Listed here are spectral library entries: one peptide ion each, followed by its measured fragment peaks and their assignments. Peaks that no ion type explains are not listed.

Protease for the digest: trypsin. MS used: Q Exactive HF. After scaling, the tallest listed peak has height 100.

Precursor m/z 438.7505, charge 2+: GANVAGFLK
    {72.081, 18%} = imm V
    {84.081, 18%} = imm K-NH3
    {86.097, 47%} = imm L/I
    {87.056, 86%} = imm N
    {101.071, 100%} = a(2)+
    {120.081, 36%} = imm F
    {129.066, 60%} = b(2)+
    {129.102, 25%} = y(1)-H2O+
    {130.086, 17%} = y(1)-NH3+
    {147.113, 41%} = y(1)+
    {177.102, 5%} = internal GF-CO
    {186.087, 9%} = internal AN
    {186.123, 49%} = internal NV-CO
    {205.097, 9%} = internal GF
    {214.118, 14%} = internal NV
    {228.134, 5%} = internal VAG
    {242.185, 6%} = y(2)-H2O+
    {243.108, 39%} = b(3)+
    {260.197, 35%} = y(2)+
    {276.134, 38%} = internal AGF
    {314.181, 8%} = a(4)+
    {342.178, 8%} = b(4)+
    {407.266, 7%} = y(3)+
    {464.287, 32%} = y(4)+
    {535.323, 56%} = y(5)+
    {634.393, 11%} = y(6)+
    {731.405, 5%} = y(7)-NH3+
    {748.431, 7%} = y(7)+
ID confidence: 0.99

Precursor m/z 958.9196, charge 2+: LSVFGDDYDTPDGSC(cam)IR
    {136.076, 9%} = imm Y
    {173.127, 8%} = a(2)+
    {175.119, 18%} = y(1)+
    {183.112, 14%} = b(2)-H2O+
    {187.107, 4%} = internal SV
    {201.123, 23%} = b(2)+
    {205.097, 4%} = internal FG
    {219.148, 12%} = internal VF-CO
    {247.144, 3%} = internal VF
    {282.180, 40%} = b(3)-H2O+
    {288.080, 5%} = internal GDD
    {300.190, 9%} = b(3)+
    {320.122, 9%} = internal FGD
    {435.150, 22%} = internal FGDD
    {448.232, 9%} = y(3)+
    {592.286, 80%} = y(5)+
    {707.316, 7%} = y(6)+
    {787.340, 9%} = y(7)-NH3+
    {804.364, 100%} = y(7)+
    {905.412, 69%} = y(8)+
    {1002.430, 4%} = y(9)-H2O+
    {1003.430, 4%} = y(9)-H2O+ isotope
    {1020.440, 38%} = y(9)+
    {1183.504, 34%} = y(10)+
    {1298.534, 23%} = y(11)+
    {1413.551, 14%} = y(12)+
    {1470.575, 42%} = y(13)+
    {1617.628, 22%} = y(14)+
ID confidence: 0.99

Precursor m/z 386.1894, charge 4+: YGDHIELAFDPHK
    {110.071, 40%} = imm H
    {120.081, 96%} = imm F
    {129.102, 14%} = y(1)-H2O+
    {130.086, 10%} = y(1)-NH3+
    {136.076, 100%} = imm Y
    {147.113, 14%} = y(1)+
    {191.116, 37%} = y(3)++
    {207.124, 7%} = internal PH-CO
    {235.119, 49%} = internal PH
    {263.101, 9%} = internal FD
    {266.161, 17%} = y(2)-H2O+
    {284.171, 27%} = y(2)+
    {310.114, 21%} = internal GDH
    {363.214, 10%} = y(3)-H2O+
    {381.224, 49%} = y(3)+
    {423.196, 9%} = internal GDHI
    {445.181, 5%} = a(4)+
    {473.177, 5%} = b(4)+
    {496.246, 6%} = y(4)+
    {643.321, 7%} = y(5)+
    {714.353, 7%} = y(6)+
    {715.295, 10%} = b(6)+
    {716.307, 5%} = b(6)+ isotope
    {828.393, 5%} = b(7)+
ID confidence: 0.99

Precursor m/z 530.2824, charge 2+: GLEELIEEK
    {84.045, 6%} = imm E-H2O
    {84.081, 13%} = imm K-NH3
    {86.097, 100%} = imm L/I
    {102.055, 11%} = imm E
    {129.102, 22%} = y(1)-H2O+
    {130.087, 7%} = y(1)-NH3+
    {143.118, 77%} = a(2)+
    {147.112, 14%} = y(1)+
    {171.112, 24%} = b(2)+
    {199.180, 6%} = internal LI-CO
    {215.138, 6%} = internal LE-CO
    {227.175, 4%} = internal LI
    {241.082, 4%} = internal EE-H2O
    {243.133, 9%} = internal LE
    {258.144, 10%} = y(2)-H2O+
    {259.092, 11%} = internal EE
    {276.156, 10%} = y(2)+
    {300.155, 5%} = b(3)+
    {354.166, 4%} = internal LEE-H2O
    {372.176, 9%} = internal LEE
    {387.186, 14%} = y(3)-H2O+
    {405.197, 11%} = y(3)+
    {518.283, 9%} = y(4)+
    {631.357, 6%} = y(5)+
    {760.401, 5%} = y(6)+
    {889.443, 7%} = y(7)+
ID confidence: 0.99

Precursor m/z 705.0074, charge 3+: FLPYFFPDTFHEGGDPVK
    {147.113, 72%} = y(1)+
    {233.165, 74%} = a(2)+
    {246.180, 11%} = y(2)+
    {261.155, 18%} = b(2)+
    {296.127, 9%} = internal PDT-H2O
    {314.132, 10%} = internal PDT
    {343.235, 100%} = y(3)+
    {408.190, 88%} = internal PYF
    {543.763, 12%} = y(10)++
    {572.304, 35%} = y(6)+
    {598.262, 11%} = internal PDTFH
    {649.806, 88%} = y(12)++
    {701.346, 19%} = y(7)+
    {723.332, 15%} = y(13)++
    {727.297, 12%} = internal PDTFHE
    {838.400, 32%} = y(8)+
    {894.443, 11%} = b(7)-H2O+
    {1086.501, 11%} = y(10)+
    {1201.555, 15%} = y(11)+
    {1298.598, 70%} = y(12)+
ID confidence: 0.99